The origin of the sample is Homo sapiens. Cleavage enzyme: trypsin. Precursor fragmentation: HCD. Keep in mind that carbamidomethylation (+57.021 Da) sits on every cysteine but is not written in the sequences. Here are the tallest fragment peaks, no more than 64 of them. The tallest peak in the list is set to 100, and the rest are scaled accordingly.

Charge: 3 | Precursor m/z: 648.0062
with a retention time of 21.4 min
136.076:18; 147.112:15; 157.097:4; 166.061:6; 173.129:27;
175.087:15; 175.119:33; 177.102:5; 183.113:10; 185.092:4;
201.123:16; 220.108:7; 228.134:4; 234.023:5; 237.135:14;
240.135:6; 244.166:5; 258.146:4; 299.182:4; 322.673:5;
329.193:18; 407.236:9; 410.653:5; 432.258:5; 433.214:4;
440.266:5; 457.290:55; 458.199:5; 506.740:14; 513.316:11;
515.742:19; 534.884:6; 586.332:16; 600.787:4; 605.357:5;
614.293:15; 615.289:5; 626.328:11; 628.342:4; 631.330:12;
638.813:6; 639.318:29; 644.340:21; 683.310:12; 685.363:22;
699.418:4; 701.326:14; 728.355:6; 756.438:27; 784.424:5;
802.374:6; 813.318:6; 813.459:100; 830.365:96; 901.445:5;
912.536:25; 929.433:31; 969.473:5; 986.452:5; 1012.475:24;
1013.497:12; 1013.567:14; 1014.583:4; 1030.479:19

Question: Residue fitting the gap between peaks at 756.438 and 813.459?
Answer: Observed 57.021, residue mass 57.021, matched to glycine (G).

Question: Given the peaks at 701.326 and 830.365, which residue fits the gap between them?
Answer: Spacing 129.039 -> glutamate (E), residue mass 129.043.

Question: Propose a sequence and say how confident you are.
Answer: (+43.01)-VRGEESEVTVGGLEPGRK
Confidence: very high

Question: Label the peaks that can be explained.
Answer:
mz,ion
147.112,y1
457.290,y4
586.332,y5
699.418,y6
756.438,y7
813.459,y8
407.236,y8++
912.536,y9
1013.567,y10
299.182,b2
614.293,b5
701.326,b6
830.365,b7
929.433,b8
1030.479,b9
515.742,b9++
440.266,y4-NH3
683.310,b6-H2O
1012.475,b9-H2O
506.740,b9-H2O++
802.374,a7
901.445,a8
157.097,internal-VG
173.129,internal-VT-CO
183.113,internal-VT-H2O
201.123,internal-VT
228.134,internal-GGL
240.135,internal-TVG-H2O
258.146,internal-TVG

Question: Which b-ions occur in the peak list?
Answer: b2, b5, b6, b7, b8 and b9.

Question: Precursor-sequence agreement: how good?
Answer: m/z calculated: 648.0045. Resulting error: +2.7 ppm.

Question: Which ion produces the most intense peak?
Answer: m/z 813.459 is y8: the last 8 residues (GGLEPGRK), charge 1+.

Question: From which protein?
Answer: Tenascin-X (TNXB, P22105), residues 2782 to 2799.